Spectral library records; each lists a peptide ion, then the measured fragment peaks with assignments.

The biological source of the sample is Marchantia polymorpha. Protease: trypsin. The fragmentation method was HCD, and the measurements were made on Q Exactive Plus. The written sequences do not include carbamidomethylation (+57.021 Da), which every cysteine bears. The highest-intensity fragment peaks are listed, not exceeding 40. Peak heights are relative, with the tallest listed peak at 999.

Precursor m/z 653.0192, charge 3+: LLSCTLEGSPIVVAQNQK
101.071|97 (imm Q)
120.081|141
129.102|112 (y1-H2O)
130.086|87 (y1-NH3)
136.075|117
143.118|114 (internal-VA-CO)
147.112|169 (y1)
159.076|179
171.112|105 (internal-VA)
171.149|152 (internal-VV-CO)
175.119|112
183.149|496 (internal-PI-CO)
199.143|114 (internal-VV)
199.180|319 (a2)
211.144|339 (internal-PI)
215.138|94 (internal-TL)
227.174|211 (b2)
230.111|91
243.108|84 (internal-QN)
310.211|134 (internal-PIV)
389.214|248 (y3)
472.229|96
498.794|230 (y9++)
500.244|145 (y4-NH3)
517.269|198 (y4)
588.308|904 (y5)
643.339|85
670.355|139 (b6-H2O)
687.376|999 (y6)
717.402|90
786.444|946 (y7)
798.408|109
816.484|123
887.511|91
899.524|120 (y8)
943.450|441 (b9-H2O)
961.456|133 (b9)
982.540|134
996.582|199 (y9)
1171.605|110 (b11)
Certainty: 99%

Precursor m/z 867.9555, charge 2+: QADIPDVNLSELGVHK
101.071|48 (a1)
110.071|32 (imm H)
145.300|57
155.081|36
172.108|57 (a2)
183.076|45 (b2-NH3)
200.102|185 (b2)
201.123|49 (internal-LS)
213.086|43 (internal-PD)
266.161|34 (y2-H2O)
284.171|81 (y2)
297.118|153 (b3-H2O)
298.102|114 (b3-NH3)
312.154|48 (internal-PDV)
315.129|524 (b3)
382.207|82
383.191|150
400.218|168 (a4)
410.202|131 (b4-H2O)
411.186|41 (b4-NH3)
426.196|34 (internal-PDVN)
428.213|166 (b4)
440.260|70 (y4)
539.282|34 (internal-PDVNL)
553.345|55 (y5)
654.349|297 (y12++)
710.888|48 (y13++)
769.418|87 (y7)
858.947|223 (p-H2O++)
882.505|43 (y8)
996.544|131 (y9)
1024.523|38
1095.616|74 (y10)
1161.586|49
1210.635|55 (y11)
1289.684|64 (y12-H2O)
1290.669|35 (y12-NH3)
1307.692|999 (y12)
1420.765|33 (y13)
1535.805|60 (y14)
Certainty: 99%

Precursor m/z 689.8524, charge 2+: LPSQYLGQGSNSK
101.071|121 (imm Q)
129.102|191 (y1-H2O)
130.086|113 (y1-NH3)
136.075|191 (imm Y)
147.113|255 (y1)
175.119|128
183.149|314 (a2)
185.091|145 (internal-PS)
211.145|257 (b2)
216.097|136 (internal-SQ)
226.118|88
234.144|117 (y2)
295.140|144 (internal-PSQ-H2O)
313.149|199 (internal-PSQ)
316.094|194
333.121|139
348.190|100 (y3)
362.246|86
412.224|108
426.234|149 (b4)
430.235|87
461.313|166
476.213|195 (internal-PSQY)
492.239|265 (y5)
561.303|143 (a5)
589.297|248 (b5)
620.295|106 (y6)
624.800|211 (y12-NH3++)
633.309|999 (y12++)
660.297|86 (y7-NH3)
671.271|186
677.319|728 (y7)
681.338|86 (p-NH3++)
702.377|97 (b6)
790.404|533 (y8)
953.468|456 (y9)
954.459|105
1081.515|109 (y10)
1168.550|589 (y11)
1265.603|121 (y12)
Certainty: 99%